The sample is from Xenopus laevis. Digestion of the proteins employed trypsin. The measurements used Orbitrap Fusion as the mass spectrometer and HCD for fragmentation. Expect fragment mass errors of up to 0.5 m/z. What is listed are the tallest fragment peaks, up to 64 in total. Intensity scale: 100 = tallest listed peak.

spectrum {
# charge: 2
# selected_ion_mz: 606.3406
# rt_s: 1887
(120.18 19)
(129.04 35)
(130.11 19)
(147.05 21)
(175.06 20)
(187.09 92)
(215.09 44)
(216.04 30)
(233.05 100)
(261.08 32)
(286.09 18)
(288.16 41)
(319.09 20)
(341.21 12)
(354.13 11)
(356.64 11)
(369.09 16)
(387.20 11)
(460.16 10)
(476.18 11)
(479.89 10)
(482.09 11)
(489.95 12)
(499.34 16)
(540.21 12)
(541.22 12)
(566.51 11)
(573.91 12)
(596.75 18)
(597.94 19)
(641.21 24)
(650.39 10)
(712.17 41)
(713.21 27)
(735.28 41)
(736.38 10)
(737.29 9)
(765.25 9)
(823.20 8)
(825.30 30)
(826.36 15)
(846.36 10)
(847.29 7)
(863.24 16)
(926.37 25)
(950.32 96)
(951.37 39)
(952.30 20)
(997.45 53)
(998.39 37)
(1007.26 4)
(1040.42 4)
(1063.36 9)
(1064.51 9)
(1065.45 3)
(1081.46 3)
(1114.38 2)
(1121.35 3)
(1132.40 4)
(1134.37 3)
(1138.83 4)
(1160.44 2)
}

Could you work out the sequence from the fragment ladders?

Converting the precursor at m/z 606.3406 (2+) to neutral mass gives 1210.667 Da.

Take water plus a proton (19.018) as the start and read the y series from the C-terminus:
y1 175.06: +156.04 = R
y2 288.16: +113.10 = L/I
y4 540.21: +252.05 = a mass that would fit D + H
y5 641.21: +101.00 = T
y6 712.17: +70.96 = A
y7 825.30: +113.13 = L/I
y8 926.37: +101.07 = T
y9 997.45: +71.08 = A
From the last y ion to the intact peptide (MH+): 214.22 = a mass that would fit D + V, or L/I + T

Beginning at a proton (1.007), read the b ions from the N-terminus:
b2 215.09: +214.08 = a mass that would fit D + V, or L/I + T
b3 286.09: +71.00 = A
b4 387.20: +101.11 = T

Combined: [gap 214.08]ATLAT[gap 252.05]LR. These steps give only the mass of each gap. Read L as L or I.

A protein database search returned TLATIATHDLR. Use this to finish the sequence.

TL accounts for the 214.08 gap (calc. 214.132).
HD accounts for the 252.05 gap (calc. 252.086).
Its calculated mass is 1210.667 Da, and the precursor gives 1210.667.

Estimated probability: 99%
Explained peaks:
175.06: y1
288.16: y2
540.21: y4
641.21: y5
712.17: y6
356.64: y6^2
825.30: y7
926.37: y8
997.45: y9
499.34: y9^2
215.09: b2
286.09: b3
387.20: b4
369.09: b4-H2O
187.09: a2
826.36: y7 13C
998.39: y9 13C